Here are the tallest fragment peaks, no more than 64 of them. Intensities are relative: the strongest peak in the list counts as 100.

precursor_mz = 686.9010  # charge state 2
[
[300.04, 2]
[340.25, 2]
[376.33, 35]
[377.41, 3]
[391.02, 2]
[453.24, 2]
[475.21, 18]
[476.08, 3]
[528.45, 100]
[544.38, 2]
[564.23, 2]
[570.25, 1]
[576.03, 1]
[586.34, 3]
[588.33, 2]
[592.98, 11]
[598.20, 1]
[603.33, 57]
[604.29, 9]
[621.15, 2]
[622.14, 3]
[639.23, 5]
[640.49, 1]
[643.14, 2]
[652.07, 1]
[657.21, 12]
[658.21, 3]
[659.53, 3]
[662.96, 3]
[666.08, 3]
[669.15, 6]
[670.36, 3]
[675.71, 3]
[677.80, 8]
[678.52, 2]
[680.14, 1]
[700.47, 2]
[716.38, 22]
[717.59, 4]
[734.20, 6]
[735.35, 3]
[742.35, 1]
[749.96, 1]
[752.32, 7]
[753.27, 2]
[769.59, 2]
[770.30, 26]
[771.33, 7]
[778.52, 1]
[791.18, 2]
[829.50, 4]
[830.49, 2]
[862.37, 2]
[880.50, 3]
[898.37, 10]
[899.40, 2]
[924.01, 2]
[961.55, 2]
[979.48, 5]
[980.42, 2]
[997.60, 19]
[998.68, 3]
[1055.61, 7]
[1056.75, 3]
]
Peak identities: 376.33: y1 +K(tmt), 475.21: y2 +V, 603.33: y3 +Q, 716.38: y4 +I, 829.50: y5 +L, 1055.61: y7 +PE, 528.45: y7 2+, 592.98: y8 2+ +E, 657.21: b6, 770.30: b7 +I, 898.37: b8 +Q, 997.60: b9 +V, 586.34: y3-NH3, 639.23: b6-H2O, 752.32: b7-H2O, 880.50: b8-H2O, 979.48: b9-H2O, 677.80: precursor-H2O 2+, 377.41: y1 isotope, 476.08: y2 isotope, 604.29: y3 isotope, 658.21: b6 isotope, 753.27: b7-H2O isotope, 771.33: b7 isotope, 830.49: y5 isotope, 899.40: b8 isotope, 998.68: b9 isotope, 1056.75: y7 isotope
Likeliest peptide: STEPELIQVK(tmt)
Assignment confidence: firm, 99%
Formula: C58[13C]4H106N13[15N]O20
Monoisotopic mass: 1371.7812 Da
Cleavages seen: 7 of 9
From protein: Neutral amino acid transporter B(0) (SLC1A5, Q15758)
Position in protein: 493-502
Taxon: Homo sapiens
Neutral mass: 1371.787 Da
Order taken from the database: S1-T2, P4-E5

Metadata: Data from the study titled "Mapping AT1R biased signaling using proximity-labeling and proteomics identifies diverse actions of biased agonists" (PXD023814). The sample material stems from Homo sapiens. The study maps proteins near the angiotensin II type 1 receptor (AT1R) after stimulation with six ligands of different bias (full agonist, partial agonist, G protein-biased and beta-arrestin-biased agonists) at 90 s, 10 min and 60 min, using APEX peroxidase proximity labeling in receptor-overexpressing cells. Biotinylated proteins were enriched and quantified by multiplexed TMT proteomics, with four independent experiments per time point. The proteins were cleaved with trypsin. MS/MS fragmentation: CID. MS2 resolution: low (0.5 m/z tolerance).